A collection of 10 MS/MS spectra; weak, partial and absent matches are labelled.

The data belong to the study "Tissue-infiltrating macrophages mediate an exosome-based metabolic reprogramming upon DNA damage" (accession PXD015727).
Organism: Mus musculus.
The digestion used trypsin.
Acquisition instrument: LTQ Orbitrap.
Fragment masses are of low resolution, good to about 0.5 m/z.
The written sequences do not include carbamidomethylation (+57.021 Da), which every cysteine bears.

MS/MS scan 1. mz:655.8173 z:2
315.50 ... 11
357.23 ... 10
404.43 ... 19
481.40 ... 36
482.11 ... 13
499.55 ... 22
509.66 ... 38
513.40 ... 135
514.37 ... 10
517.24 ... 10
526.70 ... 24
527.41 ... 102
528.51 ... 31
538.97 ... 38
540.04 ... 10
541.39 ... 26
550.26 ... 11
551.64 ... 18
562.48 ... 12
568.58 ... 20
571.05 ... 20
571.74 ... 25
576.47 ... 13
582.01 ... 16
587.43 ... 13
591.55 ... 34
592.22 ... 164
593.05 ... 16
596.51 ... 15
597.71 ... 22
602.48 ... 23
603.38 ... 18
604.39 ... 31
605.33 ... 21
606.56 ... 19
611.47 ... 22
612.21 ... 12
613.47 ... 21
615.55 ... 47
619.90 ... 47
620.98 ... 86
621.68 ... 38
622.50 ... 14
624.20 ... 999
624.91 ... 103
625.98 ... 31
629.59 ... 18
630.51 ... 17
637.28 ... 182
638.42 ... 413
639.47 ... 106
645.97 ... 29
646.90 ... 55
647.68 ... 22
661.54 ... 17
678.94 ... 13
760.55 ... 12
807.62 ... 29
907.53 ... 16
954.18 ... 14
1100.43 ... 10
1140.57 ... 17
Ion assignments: 513.40 is y8 2+ | 604.39 is a6 | 646.90 is precursor-H2O 2+
Possible identities:
1. VADAM[Oxidation]KQM[Oxidation]QEK (90%)
Theoretical neutral mass: 1309.6006 Da; Error: +14.8 ppm; Backbone bonds with an ion: 1 of 10; Protein's organism: Mus musculus

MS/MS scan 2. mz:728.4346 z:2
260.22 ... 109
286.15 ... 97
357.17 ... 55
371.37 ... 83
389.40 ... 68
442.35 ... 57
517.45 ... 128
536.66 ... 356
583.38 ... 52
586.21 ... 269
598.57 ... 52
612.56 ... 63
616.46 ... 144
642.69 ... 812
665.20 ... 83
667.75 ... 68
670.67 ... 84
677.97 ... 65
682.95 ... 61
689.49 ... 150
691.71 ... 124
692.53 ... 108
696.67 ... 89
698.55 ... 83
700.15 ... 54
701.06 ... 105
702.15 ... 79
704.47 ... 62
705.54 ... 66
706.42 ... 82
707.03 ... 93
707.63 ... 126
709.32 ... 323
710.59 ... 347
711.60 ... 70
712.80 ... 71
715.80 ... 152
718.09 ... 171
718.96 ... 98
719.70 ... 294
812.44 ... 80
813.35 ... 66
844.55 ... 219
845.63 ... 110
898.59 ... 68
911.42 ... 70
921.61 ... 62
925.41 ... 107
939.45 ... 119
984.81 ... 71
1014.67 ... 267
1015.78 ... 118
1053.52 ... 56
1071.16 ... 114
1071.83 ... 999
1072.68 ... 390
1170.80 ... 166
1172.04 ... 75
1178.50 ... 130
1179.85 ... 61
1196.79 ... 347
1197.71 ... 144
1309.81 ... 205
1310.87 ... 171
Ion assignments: 260.22 is y2 | 389.40 is y3 | 517.45 is y4 | 616.46 is y5 | 844.55 is y7 | 1014.67 is y9 | 1071.83 is y10 | 536.66 is y10 2+ | 1170.80 is y11 | 586.21 is y11 2+ | 642.69 is y12 2+ | 700.15 is y13 2+ | 286.15 is b3 | 442.35 is b5 | 612.56 is b7 | 939.45 is b10 | 1196.79 is b12 | 1309.81 is b13 | 371.37 is y3-H2O | 598.57 is y5-H2O | 709.32 is b8-H2O | 921.61 is b10-H2O | 357.17 is a4 | 719.70 is precursor-H2O 2+ | 845.63 is y7 13C | 1015.78 is y9 13C | 1072.68 is y10 13C | 1197.71 is b12 13C | 1310.87 is b13 13C
Possible identities:
1. GDLVGGLDIVKELK (99%)
Theoretical neutral mass: 1454.8344 Da; Error: +13.9 ppm; Backbone bonds with an ion: 11 of 13; Protein's organism: Mus musculus

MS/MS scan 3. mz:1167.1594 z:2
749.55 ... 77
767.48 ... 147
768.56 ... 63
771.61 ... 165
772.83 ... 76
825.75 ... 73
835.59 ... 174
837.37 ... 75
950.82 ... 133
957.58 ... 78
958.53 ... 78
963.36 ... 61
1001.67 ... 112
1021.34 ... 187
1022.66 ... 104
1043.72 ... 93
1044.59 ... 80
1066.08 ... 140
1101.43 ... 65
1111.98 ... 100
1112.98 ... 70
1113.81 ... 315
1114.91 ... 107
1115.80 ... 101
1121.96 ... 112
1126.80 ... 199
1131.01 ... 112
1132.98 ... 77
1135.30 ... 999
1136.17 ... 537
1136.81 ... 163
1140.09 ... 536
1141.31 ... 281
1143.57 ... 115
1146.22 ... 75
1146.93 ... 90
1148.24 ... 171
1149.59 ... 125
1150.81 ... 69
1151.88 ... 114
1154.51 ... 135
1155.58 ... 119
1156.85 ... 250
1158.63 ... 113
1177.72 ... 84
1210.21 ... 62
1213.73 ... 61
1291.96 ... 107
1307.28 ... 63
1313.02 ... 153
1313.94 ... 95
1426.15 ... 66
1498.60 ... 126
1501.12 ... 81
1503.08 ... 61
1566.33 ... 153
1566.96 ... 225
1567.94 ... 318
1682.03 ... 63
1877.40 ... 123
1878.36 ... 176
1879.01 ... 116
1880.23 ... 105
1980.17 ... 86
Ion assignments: 835.59 is y7 | 1177.72 is y11 | 1566.96 is y14 | 1682.03 is y15 | 767.48 is b7 | 1043.72 is b9 | 1156.85 is b10 | 1213.73 is b11 | 1313.02 is b12 | 749.55 is b7-H2O | 768.56 is b7 13C | 1313.94 is b12 13C
Possible identities:
1. LKLTPVDYLLGVADLTGELM[Oxidation]R (90%)
Theoretical neutral mass: 2332.2712 Da; Error: +14.1 ppm; Backbone bonds with an ion: 7 of 20; Protein's organism: Mus musculus

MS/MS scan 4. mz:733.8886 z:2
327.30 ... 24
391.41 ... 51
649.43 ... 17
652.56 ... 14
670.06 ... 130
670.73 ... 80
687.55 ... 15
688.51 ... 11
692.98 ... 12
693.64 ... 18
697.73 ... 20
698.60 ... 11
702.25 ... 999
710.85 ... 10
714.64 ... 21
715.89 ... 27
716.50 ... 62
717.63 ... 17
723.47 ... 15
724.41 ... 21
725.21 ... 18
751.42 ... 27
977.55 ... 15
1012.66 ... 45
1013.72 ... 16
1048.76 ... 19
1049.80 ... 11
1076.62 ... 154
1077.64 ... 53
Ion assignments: 391.41 is y3 | 751.42 is y6 | 716.50 is b6 | 977.55 is b8 | 1076.62 is b9 | 717.63 is b6 13C | 1077.64 is b9 13C
Possible identities:
1. VVM[Oxidation]RVDFNVPM[Oxidation]K (90%)
Theoretical neutral mass: 1465.7421 Da; Error: +14.0 ppm; Backbone bonds with an ion: 3 of 11; Protein's organism: Mus musculus

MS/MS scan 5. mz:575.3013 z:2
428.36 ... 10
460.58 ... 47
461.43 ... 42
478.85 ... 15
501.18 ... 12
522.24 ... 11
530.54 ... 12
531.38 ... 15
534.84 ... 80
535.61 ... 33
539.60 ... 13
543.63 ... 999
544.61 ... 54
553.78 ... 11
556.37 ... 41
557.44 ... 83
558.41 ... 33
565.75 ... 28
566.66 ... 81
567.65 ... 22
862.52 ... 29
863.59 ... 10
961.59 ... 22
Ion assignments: no assignments
Possible identities: no confident match

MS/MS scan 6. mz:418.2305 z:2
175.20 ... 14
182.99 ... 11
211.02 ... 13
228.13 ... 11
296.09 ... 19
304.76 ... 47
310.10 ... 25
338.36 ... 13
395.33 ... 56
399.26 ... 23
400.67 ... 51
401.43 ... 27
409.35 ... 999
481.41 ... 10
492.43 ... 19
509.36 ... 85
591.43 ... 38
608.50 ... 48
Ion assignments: 175.20 is y1 | 395.33 is y3 | 509.36 is y4 | 608.50 is y5 | 304.76 is y5 2+ | 591.43 is y5-NH3 | 409.35 is precursor-H2O 2+
Possible identities:
1. QVVNGYR (99%)
Theoretical neutral mass: 834.4348 Da; Error: +13.9 ppm; Backbone bonds with an ion: 4 of 6; Protein's organism: Mus musculus

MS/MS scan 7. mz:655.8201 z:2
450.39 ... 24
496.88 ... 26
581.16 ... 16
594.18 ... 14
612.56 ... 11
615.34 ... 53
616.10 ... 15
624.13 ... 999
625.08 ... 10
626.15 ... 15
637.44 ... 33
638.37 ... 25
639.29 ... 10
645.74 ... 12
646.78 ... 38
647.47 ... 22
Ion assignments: 450.39 is y3 | 496.88 is y7 2+ | 646.78 is precursor-H2O 2+
Possible identities:
1. [Acetyl]-M[Oxidation]EREKEQFR (90%)
Theoretical neutral mass: 1309.6085 Da; Error: +13.1 ppm; Backbone bonds with an ion: 2 of 8

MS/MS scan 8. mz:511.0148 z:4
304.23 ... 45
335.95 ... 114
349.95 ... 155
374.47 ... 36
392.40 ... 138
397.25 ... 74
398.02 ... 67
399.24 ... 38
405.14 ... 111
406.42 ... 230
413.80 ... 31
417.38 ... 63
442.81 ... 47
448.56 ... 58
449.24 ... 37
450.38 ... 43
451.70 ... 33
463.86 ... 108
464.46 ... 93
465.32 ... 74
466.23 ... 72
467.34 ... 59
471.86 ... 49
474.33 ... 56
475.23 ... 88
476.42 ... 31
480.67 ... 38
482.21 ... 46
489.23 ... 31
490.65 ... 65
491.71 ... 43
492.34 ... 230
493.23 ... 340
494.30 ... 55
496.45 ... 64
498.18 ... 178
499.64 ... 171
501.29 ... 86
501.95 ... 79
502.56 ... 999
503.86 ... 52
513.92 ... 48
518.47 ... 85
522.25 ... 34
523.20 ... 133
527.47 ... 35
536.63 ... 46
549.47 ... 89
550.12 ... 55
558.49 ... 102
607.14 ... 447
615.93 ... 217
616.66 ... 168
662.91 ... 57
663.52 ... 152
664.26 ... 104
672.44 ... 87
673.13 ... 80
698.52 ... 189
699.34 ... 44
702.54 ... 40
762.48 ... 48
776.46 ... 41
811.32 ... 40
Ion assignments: 304.23 is y2 | 417.38 is y3 | 518.47 is y4 | 523.20 is y10 2+ | 558.49 is y11 2+ | 615.93 is y12 2+ | 672.44 is y13 2+ | 349.95 is b6 2+ | 811.32 is b7 | 406.42 is b7 2+ | 463.86 is b8 2+ | 499.64 is b9 2+ | 698.52 is b14 2+ | 501.29 is y4-NH3 | 549.47 is y11-H2O 2+
Possible identities:
1. ANHM[Oxidation]EVLDAGKAAAQTLER (99%)
Theoretical neutral mass: 2040.0058 Da; Error: +11.9 ppm; Backbone bonds with an ion: 8 of 18; Protein's organism: Mus musculus

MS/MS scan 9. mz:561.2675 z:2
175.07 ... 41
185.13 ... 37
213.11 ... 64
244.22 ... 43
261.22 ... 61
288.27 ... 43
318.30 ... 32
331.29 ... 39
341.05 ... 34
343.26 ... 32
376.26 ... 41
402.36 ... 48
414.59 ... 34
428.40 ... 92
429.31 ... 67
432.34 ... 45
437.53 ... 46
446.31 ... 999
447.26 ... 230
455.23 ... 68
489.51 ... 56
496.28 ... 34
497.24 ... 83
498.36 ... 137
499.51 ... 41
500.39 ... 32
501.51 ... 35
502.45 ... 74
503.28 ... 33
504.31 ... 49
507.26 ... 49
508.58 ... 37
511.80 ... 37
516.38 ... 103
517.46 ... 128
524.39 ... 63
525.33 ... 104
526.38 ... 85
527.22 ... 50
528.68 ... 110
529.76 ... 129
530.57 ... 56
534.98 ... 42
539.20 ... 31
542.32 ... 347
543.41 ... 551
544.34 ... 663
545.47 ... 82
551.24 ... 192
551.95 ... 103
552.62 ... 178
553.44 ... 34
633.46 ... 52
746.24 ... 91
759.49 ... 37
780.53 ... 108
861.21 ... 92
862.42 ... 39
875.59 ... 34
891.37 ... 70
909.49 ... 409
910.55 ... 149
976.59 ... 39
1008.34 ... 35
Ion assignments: 261.22 is y2 | 376.26 is y3 | 504.31 is y4 | 780.53 is y6 | 909.49 is y7 | 455.23 is y7 2+ | 1008.34 is y8 | 213.11 is b2 | 746.24 is b6 | 861.21 is b7 | 891.37 is y7-H2O | 446.31 is y7-H2O 2+ | 185.13 is a2 | 910.55 is y7 13C
Possible identities:
1. IVEM[Oxidation]EQDNK (99%)
Theoretical neutral mass: 1120.5070 Da; Error: +11.9 ppm; Backbone bonds with an ion: 6 of 8; Protein's organism: Mus musculus

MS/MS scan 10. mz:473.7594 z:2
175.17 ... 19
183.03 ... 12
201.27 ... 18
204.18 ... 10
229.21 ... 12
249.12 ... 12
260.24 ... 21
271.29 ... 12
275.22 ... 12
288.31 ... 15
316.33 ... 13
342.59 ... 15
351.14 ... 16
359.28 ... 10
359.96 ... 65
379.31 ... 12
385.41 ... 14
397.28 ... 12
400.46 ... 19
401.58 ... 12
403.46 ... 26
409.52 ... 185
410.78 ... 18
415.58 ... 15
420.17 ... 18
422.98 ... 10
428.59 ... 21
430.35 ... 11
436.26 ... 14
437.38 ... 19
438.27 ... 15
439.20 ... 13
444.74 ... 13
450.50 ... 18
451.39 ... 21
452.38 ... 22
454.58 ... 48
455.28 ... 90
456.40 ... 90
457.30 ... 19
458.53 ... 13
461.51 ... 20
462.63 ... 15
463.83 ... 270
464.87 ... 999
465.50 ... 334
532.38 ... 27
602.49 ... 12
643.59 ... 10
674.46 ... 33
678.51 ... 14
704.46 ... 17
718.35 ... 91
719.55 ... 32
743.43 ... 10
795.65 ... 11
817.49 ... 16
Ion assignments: 403.46 is y4 | 532.38 is y5 | 718.35 is y6 | 359.96 is y6 2+ | 409.52 is y7 2+ | 464.87 is precursor-H2O 2+
Possible identities:
1. EVWEKAGK (95%)
Theoretical neutral mass: 945.4920 Da; Error: +12.9 ppm; Backbone bonds with an ion: 4 of 7; Protein's organism: Mus musculus